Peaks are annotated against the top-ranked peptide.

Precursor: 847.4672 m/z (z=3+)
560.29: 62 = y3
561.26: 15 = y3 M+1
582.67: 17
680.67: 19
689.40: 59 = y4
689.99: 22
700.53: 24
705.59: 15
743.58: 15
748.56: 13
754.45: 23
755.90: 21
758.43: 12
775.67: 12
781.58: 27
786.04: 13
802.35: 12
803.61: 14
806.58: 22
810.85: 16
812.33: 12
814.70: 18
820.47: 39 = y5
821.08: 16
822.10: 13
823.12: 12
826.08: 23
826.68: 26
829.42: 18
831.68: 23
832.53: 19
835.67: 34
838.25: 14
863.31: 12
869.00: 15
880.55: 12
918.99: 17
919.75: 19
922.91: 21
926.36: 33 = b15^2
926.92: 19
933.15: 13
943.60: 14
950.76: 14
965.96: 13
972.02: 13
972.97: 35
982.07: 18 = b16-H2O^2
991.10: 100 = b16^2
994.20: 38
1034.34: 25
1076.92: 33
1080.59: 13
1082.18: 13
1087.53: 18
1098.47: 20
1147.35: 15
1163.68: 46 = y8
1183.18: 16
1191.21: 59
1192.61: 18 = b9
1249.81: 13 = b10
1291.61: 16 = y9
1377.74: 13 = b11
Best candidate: K[+229.1629]FTGEVSLTGQPFVMEPSK[+229.1629]
P(correct): 85%
Next best: something unlisted - 15%
Mods: a TMT 6/10/11-plex tag on K1 and a TMT 6/10/11-plex tag on K19; Elemental formula: C110[13C]8H188N24[15N]2O33S; Precursor error: +1.4 ppm; Intensity explained: 30%; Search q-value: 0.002; Protein: Elongation factor Ts (tsf, P0A6P3); Location: 222-240; Observed mass: 2539.380 Da; Order not shown by the fragments: K1-T9, P12-V14, P17-K19

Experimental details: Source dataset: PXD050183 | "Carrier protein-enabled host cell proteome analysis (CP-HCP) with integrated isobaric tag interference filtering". The sample is from Escherichia coli. Conditions of this sample: strain: DH5-alpha; material: cell lysate digest; medium: LB broth. Cleavage enzyme: trypsin. Setup: Orbitrap Fusion, CID. Fragment masses are of low resolution, good to about 0.5 m/z.